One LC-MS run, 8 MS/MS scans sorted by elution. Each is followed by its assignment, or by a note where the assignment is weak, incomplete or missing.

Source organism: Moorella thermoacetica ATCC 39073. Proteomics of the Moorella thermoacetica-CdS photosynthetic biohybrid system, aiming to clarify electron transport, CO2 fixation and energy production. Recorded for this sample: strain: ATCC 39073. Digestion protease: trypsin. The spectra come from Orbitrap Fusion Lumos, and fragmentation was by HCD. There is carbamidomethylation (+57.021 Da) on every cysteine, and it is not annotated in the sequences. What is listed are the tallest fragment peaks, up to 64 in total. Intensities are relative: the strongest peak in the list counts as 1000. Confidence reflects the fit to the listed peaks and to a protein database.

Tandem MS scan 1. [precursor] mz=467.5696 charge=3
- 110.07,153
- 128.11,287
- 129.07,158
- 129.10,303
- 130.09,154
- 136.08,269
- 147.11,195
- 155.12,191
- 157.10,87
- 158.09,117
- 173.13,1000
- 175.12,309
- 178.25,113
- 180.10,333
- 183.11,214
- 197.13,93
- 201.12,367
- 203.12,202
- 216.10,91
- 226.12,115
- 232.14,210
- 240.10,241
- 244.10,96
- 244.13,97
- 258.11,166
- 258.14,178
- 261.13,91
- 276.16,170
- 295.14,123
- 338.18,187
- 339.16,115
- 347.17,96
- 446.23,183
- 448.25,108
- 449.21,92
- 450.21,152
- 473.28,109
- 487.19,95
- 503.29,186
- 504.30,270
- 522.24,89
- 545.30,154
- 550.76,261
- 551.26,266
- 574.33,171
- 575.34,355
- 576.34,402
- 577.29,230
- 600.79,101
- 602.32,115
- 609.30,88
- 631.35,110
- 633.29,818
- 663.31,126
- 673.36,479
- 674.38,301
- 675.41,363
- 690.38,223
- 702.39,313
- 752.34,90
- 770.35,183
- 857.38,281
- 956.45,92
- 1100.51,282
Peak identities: 110.07 immonium H, 129.10 y(1)-H2O, 130.09 y(1)-NH3, 147.11 y(1), 173.13 a(2), 183.11 b(2)-H2O, 201.12 b(2), 226.12 int(VGS-H2O), 244.13 int(VGS), 258.14 y(2)-H2O, 276.16 y(2), 487.19 int(PMEE), 522.24 y(9)^2+, 550.76 y(10)^2+, 551.26 y(10)^2+ M+1, 633.29 y(5), 752.34 y(6)-H2O, 770.35 y(6), 857.38 y(7), 956.45 y(8), 1100.51 y(10)
Assignment: VTVGSVSHPMEEK with an M+1 precursor
Reliability: almost certain
Formula: C59H98N16O21S
Backbone bonds with an ion: 9 of 12

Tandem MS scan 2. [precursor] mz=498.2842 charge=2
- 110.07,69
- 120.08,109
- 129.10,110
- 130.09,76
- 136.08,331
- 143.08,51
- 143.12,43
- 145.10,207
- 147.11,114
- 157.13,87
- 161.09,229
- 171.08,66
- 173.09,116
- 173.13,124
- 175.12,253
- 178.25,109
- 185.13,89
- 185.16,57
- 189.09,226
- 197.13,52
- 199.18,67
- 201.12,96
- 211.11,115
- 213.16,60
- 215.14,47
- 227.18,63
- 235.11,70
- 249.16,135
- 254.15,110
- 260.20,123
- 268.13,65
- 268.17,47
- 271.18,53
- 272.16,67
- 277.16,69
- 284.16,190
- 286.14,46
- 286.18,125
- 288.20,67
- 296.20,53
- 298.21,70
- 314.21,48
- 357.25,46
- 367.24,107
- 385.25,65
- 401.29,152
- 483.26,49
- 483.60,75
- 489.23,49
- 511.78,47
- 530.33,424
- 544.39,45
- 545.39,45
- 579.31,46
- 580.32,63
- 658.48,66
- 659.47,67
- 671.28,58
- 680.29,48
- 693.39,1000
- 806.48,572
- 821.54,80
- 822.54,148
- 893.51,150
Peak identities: 136.08 immonium Y, 161.09 a(2), 171.08 b(2)-H2O, 173.13 int(SL-CO), 175.12 y(1), 189.09 b(2), 199.18 int(IL-CO), 201.12 int(SL), 227.18 int(IL), 249.16 int(LY-CO), 271.18 y(2)-NH3, 277.16 int(LY), 284.16 b(3)-H2O, 288.20 y(2), 401.29 y(3), 530.33 y(4), 693.39 y(5), 806.48 y(6), 893.51 y(7)
Assignment: TSLYEILR with an M+1 precursor
Reliability: almost certain
Formula: C45H75N11O14
Backbone bonds with an ion: 7 of 7
Protein's organism: Neomoorella thermoacetica

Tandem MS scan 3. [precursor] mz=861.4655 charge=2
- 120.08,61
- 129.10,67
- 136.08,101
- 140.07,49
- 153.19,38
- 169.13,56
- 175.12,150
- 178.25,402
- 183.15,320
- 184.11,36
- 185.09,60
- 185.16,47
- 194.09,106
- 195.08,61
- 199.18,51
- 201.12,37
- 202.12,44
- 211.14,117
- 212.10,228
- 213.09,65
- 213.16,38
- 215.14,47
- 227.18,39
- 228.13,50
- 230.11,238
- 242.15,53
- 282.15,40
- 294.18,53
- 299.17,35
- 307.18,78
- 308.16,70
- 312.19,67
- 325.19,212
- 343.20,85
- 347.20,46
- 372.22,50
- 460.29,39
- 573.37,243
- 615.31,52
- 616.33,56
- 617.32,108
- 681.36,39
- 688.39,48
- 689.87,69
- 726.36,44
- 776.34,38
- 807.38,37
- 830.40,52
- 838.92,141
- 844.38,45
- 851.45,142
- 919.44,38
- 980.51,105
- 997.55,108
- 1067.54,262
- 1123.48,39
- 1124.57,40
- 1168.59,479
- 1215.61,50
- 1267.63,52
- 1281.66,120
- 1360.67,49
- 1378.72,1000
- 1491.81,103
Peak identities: 136.08 immonium Y, 175.12 y(1), 183.15 int(LP-CO), 199.18 int(II-CO), 202.12 a(2), 211.14 int(LP), 212.10 b(2)-H2O, 213.09 b(2)-NH3, 215.14 int(TL), 227.18 int(II), 230.11 b(2), 294.18 int(TLP-H2O), 312.19 int(TLP), 325.19 b(3)-H2O, 343.20 b(3), 347.20 y(3), 460.29 y(4), 573.37 y(5), 681.36 y(12)-NH3^2+, 689.87 y(12)^2+, 851.45 y(7), 980.51 y(8), 1067.54 y(9), 1168.59 y(10), 1281.66 y(11), 1378.72 y(12), 1491.81 y(13)
Assignment: QTLPITSEYDIITAR with an M+1 precursor
Reliability: almost certain
Formula: C76H125N19O26
Backbone bonds with an ion: 11 of 14

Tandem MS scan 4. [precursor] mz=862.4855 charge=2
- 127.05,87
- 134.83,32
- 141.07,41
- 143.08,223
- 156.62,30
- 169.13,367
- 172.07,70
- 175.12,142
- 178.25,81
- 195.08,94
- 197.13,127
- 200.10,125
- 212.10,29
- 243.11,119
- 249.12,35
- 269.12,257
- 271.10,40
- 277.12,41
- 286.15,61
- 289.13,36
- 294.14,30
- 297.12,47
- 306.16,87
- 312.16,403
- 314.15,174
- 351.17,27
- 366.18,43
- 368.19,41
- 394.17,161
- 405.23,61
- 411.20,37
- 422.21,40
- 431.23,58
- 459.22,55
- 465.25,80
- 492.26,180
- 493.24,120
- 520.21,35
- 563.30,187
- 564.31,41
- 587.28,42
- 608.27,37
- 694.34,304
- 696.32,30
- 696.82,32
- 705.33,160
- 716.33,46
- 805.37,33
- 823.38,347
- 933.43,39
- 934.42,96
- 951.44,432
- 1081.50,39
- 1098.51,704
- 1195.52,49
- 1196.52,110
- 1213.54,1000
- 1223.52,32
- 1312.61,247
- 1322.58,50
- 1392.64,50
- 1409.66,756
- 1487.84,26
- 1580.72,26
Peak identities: none
Assignment: unassigned

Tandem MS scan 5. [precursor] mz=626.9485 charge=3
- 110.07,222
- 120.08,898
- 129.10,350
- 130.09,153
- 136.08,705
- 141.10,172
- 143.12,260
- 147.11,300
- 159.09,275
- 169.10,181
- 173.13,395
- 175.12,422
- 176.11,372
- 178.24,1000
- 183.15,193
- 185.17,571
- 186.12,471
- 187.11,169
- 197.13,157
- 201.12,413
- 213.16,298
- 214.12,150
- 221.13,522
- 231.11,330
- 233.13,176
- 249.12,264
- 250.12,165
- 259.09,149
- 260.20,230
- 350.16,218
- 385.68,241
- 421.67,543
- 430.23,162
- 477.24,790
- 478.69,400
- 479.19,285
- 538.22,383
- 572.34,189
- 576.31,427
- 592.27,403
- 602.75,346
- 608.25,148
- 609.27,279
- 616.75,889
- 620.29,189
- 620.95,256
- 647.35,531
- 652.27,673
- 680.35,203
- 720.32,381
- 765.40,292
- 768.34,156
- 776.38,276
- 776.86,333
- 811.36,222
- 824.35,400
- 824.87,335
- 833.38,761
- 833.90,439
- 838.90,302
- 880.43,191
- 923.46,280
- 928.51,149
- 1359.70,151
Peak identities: 120.08 immonium F, 175.12 y(1), 186.12 a(2), 214.12 b(2), 477.24 y(5), 576.31 y(6), 620.95 precursor-H2O^3+, 647.35 y(7), 923.46 y(9)
Assignment: NVGSFAIDNFEAVGTSGR + a calcium ion in place of two protons (+37.947 Da) (site open)
Reliability: about even

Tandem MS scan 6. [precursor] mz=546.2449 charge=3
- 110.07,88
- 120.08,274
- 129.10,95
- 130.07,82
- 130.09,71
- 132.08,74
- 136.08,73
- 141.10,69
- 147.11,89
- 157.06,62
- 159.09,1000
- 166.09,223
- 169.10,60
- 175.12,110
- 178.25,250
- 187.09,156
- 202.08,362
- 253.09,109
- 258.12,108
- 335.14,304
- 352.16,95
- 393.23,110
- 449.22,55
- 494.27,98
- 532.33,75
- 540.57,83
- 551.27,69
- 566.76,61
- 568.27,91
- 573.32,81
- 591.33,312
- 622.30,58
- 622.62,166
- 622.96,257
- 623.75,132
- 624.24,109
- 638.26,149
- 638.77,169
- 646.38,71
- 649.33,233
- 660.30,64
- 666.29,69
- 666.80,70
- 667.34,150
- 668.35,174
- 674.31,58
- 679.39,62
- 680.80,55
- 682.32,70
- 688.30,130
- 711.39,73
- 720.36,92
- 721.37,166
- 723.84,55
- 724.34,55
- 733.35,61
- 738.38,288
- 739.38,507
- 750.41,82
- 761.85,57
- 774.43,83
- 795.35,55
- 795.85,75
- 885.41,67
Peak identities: 120.08 immonium F, 129.10 y(1)-H2O, 130.09 y(1)-NH3, 147.11 y(1), 540.57 precursor-NH3^3+, 649.33 y(6), 682.32 y(12)^2+, 723.84 y(13)-H2O^2+, 724.34 y(13)-NH3^2+
Assignment: DGTSVEFTIGSNIMK, carrying a calcium ion in place of two protons (+37.947 Da) at an undetermined site
Reliability: about even

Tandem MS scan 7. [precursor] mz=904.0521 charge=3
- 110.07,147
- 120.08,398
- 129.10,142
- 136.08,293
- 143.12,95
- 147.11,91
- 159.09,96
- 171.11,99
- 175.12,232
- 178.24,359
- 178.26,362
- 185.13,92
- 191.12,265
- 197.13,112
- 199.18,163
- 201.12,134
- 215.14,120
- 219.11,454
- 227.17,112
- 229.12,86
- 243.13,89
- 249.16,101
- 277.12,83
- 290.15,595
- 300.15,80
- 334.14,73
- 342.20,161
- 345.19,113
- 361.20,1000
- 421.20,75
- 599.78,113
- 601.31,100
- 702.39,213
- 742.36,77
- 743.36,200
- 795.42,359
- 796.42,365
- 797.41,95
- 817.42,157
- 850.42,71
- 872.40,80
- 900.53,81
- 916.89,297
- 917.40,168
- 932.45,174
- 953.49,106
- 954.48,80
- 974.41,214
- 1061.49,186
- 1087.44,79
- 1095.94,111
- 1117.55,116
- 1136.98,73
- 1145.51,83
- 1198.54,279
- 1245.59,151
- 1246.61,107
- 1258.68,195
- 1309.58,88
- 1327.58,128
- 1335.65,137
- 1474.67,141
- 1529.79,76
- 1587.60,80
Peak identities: 110.07 immonium H, 120.08 immonium F, 159.09 immonium W, 175.12 y(1), 191.12 a(2), 199.18 int(LL-CO), 201.12 int(DL-CO), 219.11 b(2), 227.17 int(LL), 229.12 int(DL), 277.12 int(FE), 290.15 b(3), 342.20 int(DLL), 361.20 y(2), 421.20 b(4), 599.78 y(9)^2+, 702.39 y(5), 817.42 y(6), 916.89 y(15)^2+, 932.45 y(7), 974.41 y(16)^2+, 1061.49 y(8), 1087.44 y(18)-NH3^2+, 1095.94 y(18)^2+, 1136.98 y(19)-NH3^2+, 1198.54 y(9), 1309.58 y(10)-H2O, 1327.58 y(10), 1474.67 y(11)
Assignment: FAAMVNEN[Deamidated]GGEDFEHEDDLLDWR
Reliability: highly likely
Formula: C117H164N30O43S
Precursor mass error: +2.0 ppm
Backbone bonds with an ion: 15 of 22

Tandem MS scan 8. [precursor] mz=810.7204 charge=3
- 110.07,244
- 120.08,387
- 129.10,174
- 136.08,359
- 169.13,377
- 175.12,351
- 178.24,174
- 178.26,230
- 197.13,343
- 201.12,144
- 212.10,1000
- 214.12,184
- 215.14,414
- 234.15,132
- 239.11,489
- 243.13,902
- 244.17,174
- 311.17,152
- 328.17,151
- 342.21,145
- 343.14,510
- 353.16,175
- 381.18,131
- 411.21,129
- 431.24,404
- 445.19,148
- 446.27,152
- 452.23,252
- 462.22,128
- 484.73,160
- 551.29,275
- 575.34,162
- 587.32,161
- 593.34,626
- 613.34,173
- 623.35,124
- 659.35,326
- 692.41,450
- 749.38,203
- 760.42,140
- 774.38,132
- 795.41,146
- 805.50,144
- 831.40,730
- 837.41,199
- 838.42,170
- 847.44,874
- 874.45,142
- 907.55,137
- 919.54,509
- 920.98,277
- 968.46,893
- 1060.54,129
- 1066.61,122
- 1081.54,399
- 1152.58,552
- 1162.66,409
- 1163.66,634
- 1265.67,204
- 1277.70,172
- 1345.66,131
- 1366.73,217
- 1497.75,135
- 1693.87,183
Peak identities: 110.07 immonium H, 120.08 immonium F, 175.12 y(1), 328.17 int(PVM), 343.14 int(PNM), 431.24 y(3), 484.73 y(8)^2+, 613.34 int(PVMTLA), 659.35 y(5), 749.38 y(13)^2+, 774.38 y(6), 831.40 y(7), 847.44 y(15)^2+, 920.98 y(16)^2+, 968.46 y(8), 1081.54 y(9), 1152.58 y(10), 1265.67 y(11), 1366.73 y(12), 1497.75 y(13), 1693.87 y(15)
Assignment: MDPNMFPVMTLALHGDLDQQR with an M+1 precursor
Reliability: almost certain
Formula: C104H165N29O32S3
Backbone bonds with an ion: 13 of 20